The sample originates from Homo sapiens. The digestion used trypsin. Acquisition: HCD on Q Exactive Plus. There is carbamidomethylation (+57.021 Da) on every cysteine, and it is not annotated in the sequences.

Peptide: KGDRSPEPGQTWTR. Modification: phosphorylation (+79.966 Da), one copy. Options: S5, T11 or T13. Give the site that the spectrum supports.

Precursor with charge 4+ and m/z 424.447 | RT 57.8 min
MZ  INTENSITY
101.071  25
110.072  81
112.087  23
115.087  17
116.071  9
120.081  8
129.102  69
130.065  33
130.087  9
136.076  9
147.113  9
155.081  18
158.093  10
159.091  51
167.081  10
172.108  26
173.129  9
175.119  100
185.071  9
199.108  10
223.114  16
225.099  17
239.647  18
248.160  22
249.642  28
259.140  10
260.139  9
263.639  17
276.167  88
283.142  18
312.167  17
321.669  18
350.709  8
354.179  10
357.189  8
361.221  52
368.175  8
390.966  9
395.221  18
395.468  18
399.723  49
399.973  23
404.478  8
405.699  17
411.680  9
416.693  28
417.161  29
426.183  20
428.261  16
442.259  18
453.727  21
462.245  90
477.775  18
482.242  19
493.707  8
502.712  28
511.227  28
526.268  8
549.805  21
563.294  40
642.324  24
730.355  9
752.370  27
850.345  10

The modification lies on S5, hence KGDRS(ph)PEPGQTWTR. Modification at S5 explains b9++ at 502.712, y4 at 563.294 and b7 at 850.345; modification at T11 does not. The evidence from y2 at 276.167, y3 at 462.245 and y4 at 563.294 fits S5 and not T13.

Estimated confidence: confident, 99%
Peak identities: 175.119 -> y1, 462.245 -> y3, 276.167 -> y2, 159.091 -> immonium W, 563.294 -> y4, 417.161 -> b7-NH3++, 502.712 -> b9++, 752.370 -> b7-H3PO4, 101.071 -> immonium Q, 112.087 -> immonium R-NH3, 453.727 -> b9-H3PO4++, 283.142 -> b3-H2O, 312.167 -> b6-H3PO4++, 263.639 -> b5-H3PO4++, 223.114 -> y3-NH3++, 158.093 -> y1-NH3, 850.345 -> b7, 259.140 -> y2-NH3, 493.707 -> b9-H2O++, 526.268 -> b5-H3PO4